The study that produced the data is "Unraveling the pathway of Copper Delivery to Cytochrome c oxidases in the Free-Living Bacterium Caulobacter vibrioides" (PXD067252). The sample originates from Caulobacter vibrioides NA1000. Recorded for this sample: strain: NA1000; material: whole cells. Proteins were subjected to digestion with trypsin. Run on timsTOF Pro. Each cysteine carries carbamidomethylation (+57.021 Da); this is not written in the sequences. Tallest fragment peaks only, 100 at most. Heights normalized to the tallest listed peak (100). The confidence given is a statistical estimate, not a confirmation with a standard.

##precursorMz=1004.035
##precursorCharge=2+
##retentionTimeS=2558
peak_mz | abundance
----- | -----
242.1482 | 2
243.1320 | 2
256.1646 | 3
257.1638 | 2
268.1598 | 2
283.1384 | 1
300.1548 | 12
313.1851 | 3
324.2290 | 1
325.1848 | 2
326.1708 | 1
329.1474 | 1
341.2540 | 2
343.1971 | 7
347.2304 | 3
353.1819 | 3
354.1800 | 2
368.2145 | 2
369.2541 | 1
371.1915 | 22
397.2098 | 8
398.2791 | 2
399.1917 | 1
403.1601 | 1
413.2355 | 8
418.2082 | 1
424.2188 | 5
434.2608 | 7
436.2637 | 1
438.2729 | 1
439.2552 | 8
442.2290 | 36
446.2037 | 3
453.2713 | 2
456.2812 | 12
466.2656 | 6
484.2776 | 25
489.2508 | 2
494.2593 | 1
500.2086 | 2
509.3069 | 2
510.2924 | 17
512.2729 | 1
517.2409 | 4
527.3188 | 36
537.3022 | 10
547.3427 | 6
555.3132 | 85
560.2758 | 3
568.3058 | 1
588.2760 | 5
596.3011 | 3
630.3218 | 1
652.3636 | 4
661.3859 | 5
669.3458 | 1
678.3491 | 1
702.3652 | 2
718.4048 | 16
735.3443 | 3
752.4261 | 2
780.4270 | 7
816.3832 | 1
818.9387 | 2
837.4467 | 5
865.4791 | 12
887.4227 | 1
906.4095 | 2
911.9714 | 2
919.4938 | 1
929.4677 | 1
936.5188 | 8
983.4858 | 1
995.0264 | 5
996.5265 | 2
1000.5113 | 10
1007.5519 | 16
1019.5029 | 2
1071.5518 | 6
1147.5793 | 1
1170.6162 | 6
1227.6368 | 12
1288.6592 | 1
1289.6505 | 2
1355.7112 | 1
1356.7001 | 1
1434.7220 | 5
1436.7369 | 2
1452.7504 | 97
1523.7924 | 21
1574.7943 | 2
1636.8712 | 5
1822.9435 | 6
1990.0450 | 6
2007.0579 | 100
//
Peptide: ALGELAPQGYAAFGNLSSLK 0.99
PTMs: none
Molecular formula: C91H143N23O28
Bond coverage: 16 of 19
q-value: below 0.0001
Observed mass: 2006.055 Da
Order taken from the database: A1-L2, S18-K20
Annotated peaks: 242.1482 -> b3, 243.1320 -> internal EL, 283.1384 -> internal PQG, 300.1548 -> internal LGE, 343.1971 -> a4, 347.2304 -> y3, 353.1819 -> b4-18, 354.1800 -> internal APQG, 371.1915 -> b4, 434.2608 -> y4, 446.2037 -> internal PQGY, 456.2812 -> a5, 466.2656 -> b5-18, 484.2776 -> b5, 517.2409 -> internal PQGYA, 527.3188 -> a6, 537.3022 -> b6-18, 547.3427 -> y5, 555.3132 -> b6, 588.2760 -> internal PQGYAA, 652.3636 -> b7, 661.3859 -> y6, 669.3458 -> y13-18^2+, 678.3491 -> y13^2+, 718.4048 -> y7, 752.4261 -> a8, 780.4270 -> b8, 818.9387 -> y16^2+, 837.4467 -> b9, 865.4791 -> y8, 911.9714 -> y18^2+, 919.4938 -> y9-17, 936.5188 -> y9, 983.4858 -> b10-17, 995.0264 -> precursor-18^2+, 1000.5113 -> b10, 1007.5519 -> y10, 1071.5518 -> b11, 1170.6162 -> y11, 1227.6368 -> y12, 1289.6505 -> b13, 1355.7112 -> y13, 1434.7220 -> y14-18, 1452.7504 -> y14, 1523.7924 -> y15, 1636.8712 -> y16, 1822.9435 -> y18, 2007.0579 -> precursor